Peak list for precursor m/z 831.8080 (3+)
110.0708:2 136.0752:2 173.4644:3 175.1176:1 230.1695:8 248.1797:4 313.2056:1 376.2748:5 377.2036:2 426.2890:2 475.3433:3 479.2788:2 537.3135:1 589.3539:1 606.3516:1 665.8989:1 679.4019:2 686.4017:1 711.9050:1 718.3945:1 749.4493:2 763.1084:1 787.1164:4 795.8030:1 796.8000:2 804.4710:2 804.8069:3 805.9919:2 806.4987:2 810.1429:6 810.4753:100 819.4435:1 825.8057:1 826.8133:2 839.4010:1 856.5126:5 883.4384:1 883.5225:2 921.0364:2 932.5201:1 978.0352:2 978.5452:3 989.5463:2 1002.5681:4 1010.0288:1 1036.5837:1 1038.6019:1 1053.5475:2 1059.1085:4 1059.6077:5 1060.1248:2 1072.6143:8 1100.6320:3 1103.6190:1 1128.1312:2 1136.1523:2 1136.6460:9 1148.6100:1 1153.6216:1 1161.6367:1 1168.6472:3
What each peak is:
y1 +K(tmt) 376.27
y2 +V 475.34
y8 1072.61
y12++ 749.45
y13++ +I 805.99
y14++ +T 856.51
y15++ +E 921.04
y16++ +Y 1002.57
y17++ +L 1059.11
b1 +(tmt)-M(ox) 377.20
b5 883.44
b7 +IG 1053.55
y7-H2O++ 479.28
y9-NH3++ 606.35
b2-CH4SO 426.29
b3-CH4SO 589.35
b4-CH4SO 718.39
b5-CH4SO 819.44
b6-CH4SO 932.52
b7-CH4SO 989.55
b8-H2O 1148.61
precursor-CH4SO+++ 810.48
precursor-H2O+++ 825.81
imm. Y 136.08
intact tag 230.17
y13++ isotope 806.50
y17++ isotope 1059.61
Shortlist: {"(tmt)-M(ox)LYETIGIVRPGSLNEVK(tmt)": "firm"}
PTMs: a TMT 6/10/11-plex tag on the N-terminus, oxidation on M1 and a TMT 6/10/11-plex tag on K18
Molecular formula: C106[13C]8H191N25[15N]2O32S
Calculated mass: 2492.4078 Da
Intensity explained: 69%
Bond coverage: 10 of 17
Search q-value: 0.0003
From protein: Small ribosomal subunit protein bS6m (CTHT_0072210, G0SFU9)
Location: 1-18
Neutral mass: 2492.402 Da

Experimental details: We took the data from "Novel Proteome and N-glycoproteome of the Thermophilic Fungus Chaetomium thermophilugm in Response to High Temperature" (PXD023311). In terms of species, the sample is from Thermochaetoides thermophila. The sample: strain: CGMCC 3.17990; material: mycelium; medium: CCM medium; time: 3 days growth; temperature: 30, 50 and 55 °C mixed in one TMT set; fraction: 17. Enzyme: trypsin. Tandem mass spectra were obtained on Q Exactive Plus by means of HCD fragmentation.